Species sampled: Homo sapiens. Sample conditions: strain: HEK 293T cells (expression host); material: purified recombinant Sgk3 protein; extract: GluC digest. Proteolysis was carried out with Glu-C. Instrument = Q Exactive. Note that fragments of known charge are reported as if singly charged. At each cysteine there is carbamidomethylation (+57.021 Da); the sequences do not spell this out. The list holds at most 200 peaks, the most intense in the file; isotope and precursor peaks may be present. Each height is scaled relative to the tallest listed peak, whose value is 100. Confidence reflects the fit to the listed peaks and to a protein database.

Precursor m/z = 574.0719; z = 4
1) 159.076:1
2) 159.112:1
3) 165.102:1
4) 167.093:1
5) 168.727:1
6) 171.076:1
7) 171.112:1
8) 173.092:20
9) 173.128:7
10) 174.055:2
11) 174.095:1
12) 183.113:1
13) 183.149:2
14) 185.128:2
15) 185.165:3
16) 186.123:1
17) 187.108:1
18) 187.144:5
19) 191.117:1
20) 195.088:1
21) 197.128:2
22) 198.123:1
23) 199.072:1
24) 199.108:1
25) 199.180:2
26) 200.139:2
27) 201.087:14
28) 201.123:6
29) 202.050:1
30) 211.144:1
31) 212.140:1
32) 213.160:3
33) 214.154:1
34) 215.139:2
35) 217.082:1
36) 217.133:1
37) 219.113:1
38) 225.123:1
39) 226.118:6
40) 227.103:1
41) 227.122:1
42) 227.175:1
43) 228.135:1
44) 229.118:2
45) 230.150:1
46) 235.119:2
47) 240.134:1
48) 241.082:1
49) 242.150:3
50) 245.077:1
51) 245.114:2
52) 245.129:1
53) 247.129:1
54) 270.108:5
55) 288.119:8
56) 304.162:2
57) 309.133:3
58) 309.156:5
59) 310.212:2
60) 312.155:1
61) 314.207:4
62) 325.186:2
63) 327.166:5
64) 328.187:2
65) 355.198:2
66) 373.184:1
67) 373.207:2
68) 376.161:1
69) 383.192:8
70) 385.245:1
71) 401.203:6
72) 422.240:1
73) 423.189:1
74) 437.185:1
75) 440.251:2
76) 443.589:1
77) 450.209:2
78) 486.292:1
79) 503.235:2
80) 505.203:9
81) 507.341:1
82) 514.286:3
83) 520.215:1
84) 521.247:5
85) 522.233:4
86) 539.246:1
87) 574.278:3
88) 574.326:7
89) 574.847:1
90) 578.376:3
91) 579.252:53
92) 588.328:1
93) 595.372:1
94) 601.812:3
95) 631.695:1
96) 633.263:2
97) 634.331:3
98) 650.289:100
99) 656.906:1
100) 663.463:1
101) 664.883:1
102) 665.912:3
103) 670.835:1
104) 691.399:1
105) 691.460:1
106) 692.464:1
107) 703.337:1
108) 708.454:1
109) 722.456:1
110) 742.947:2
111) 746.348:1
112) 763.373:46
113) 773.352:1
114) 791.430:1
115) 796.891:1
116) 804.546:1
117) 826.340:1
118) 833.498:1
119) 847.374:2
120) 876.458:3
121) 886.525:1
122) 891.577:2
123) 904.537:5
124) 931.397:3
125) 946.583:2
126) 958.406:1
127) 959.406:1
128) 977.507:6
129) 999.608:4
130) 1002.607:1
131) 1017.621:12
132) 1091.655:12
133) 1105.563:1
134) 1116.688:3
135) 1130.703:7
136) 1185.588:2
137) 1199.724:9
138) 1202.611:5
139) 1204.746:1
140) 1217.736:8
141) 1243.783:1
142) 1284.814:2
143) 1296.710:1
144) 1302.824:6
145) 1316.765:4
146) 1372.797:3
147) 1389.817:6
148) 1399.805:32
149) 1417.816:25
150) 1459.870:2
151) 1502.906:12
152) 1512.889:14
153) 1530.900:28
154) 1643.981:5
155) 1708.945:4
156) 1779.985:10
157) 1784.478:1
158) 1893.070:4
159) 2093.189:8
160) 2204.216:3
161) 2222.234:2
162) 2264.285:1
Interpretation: AESLIAKKIHPQTIIAGW[+31.9898]RE
P(correct): 0.90
Alternative assignments: none
Modifications: dioxidation on W18
Formula: C103H169N29O30
Monoisotopic mass: 2292.2590 Da
Error: -0.2 ppm
Explained intensity: 76%
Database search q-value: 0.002
Source protein: T-complex protein 1 subunit beta (CCT2, P78371)
Position in protein: 113-132
Neutral mass: 2292.258 Da
Order taken from the database: K7-H10, R19-E20
Assigned peaks: y2 +RE = 304.162; y3 +W[+31.9898] = 522.233; y4 +G = 579.252; y5 +A = 650.289; y6 +I = 763.373; y7 +I = 876.458; y8 +T = 977.507; y9 +Q = 1105.563; y10 +P = 1202.611; y10++ = 601.812; y14 = 1708.945; y15 +A = 1779.985; y16 +I = 1893.070; y16+++ = 631.695; y18 +SL = 2093.189; y19 +E = 2222.234; b2 +AE = 201.087; b3 +S = 288.119; b4 +L = 401.203; b5 +I = 514.286; b10 = 1091.655; b12 +PQ = 1316.765; b13 +T = 1417.816; b14 +I = 1530.900; b15 +I = 1643.981; b17++ +AG = 886.525; y3-NH3 = 505.203; y5-NH3 = 633.263; y6-NH3 = 746.348; y6-H2O++ = 373.184; y10-NH3 = 1185.588; y19-H2O = 2204.216; b3-H2O = 270.108; b4-H2O = 383.192; b13-H2O = 1399.805; b14-H2O = 1512.889; a2 = 173.092; a4 = 373.207; a5 = 486.292; a13 = 1389.817; a14 = 1502.906; int SL-CO = 173.128; int SL-H2O = 183.113; int IA = 185.128; int TI-CO = 187.144; int TI-H2O = 197.128; int PQ-CO = 198.123; int ES-H2O = 199.072; int LI-CO = 199.180; int AK = 200.139; int SL = 201.123; int TI = 215.139; int ES = 217.082; int PQ = 226.118; int LI = 227.175; int HP = 235.119; int IAG = 242.150; int PQT-H2O = 309.156; int SLI = 314.207; int PQT = 327.166; int SLIA = 385.245; int PQTI = 440.251; int AGW[+31.9898]R = 503.235; int KKIH = 507.341; a2 M+1 = 174.095; int PQ M+1 = 227.122